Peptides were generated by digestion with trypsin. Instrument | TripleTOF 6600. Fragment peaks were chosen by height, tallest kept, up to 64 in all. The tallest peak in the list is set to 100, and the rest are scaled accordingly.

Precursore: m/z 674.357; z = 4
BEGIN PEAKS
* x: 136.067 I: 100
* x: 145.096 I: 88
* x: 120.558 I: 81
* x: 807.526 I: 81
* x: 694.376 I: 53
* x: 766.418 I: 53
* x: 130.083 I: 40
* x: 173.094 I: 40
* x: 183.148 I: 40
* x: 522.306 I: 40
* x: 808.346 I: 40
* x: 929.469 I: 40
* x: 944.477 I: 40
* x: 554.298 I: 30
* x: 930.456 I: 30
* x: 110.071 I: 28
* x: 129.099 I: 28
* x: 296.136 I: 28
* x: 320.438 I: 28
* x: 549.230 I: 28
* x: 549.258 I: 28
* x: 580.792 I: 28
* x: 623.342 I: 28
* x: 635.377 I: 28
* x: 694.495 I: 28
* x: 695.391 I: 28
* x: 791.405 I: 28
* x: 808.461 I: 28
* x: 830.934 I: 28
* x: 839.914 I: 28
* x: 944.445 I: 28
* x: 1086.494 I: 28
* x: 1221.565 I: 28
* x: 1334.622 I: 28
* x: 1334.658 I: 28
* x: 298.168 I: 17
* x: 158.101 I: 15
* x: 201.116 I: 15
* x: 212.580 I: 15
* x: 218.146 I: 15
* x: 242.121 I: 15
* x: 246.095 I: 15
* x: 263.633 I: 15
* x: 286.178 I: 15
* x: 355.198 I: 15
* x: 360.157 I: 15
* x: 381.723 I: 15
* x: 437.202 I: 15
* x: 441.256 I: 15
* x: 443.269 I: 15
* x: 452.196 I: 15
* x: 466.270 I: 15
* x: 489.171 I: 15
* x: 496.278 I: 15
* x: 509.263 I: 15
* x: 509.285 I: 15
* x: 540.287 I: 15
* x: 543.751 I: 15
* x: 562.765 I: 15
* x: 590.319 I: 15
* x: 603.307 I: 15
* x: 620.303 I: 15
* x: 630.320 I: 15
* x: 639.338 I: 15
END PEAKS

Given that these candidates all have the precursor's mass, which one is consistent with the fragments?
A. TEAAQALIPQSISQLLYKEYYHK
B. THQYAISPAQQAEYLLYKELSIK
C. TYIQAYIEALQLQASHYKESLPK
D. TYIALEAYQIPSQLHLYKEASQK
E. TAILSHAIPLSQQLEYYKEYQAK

Answer E: TAILSHAIPLSQQLEYYKEYQAK.

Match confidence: high, 99%
Fragment annotation:
218.146: y2 +AK
509.263: y4 +YQ
766.418: y6 +KE
929.469: y7 +Y
1221.565: y9 +EY
1334.658: y10 +L
944.477: y15^2
173.094: b2 +TA
286.178: b3 +I
623.342: b6 +LSH
694.376: b7 +A
129.099: y1-H2O
130.083: y1-NH3
201.116: y2-NH3
620.303: y5-H2O
145.096: a2
296.136: int(SHA)
549.258: int(KEYQ)
554.298: int(PLSQQ)
110.071: H immonium
695.391: b7 M+1
930.456: y7 M+1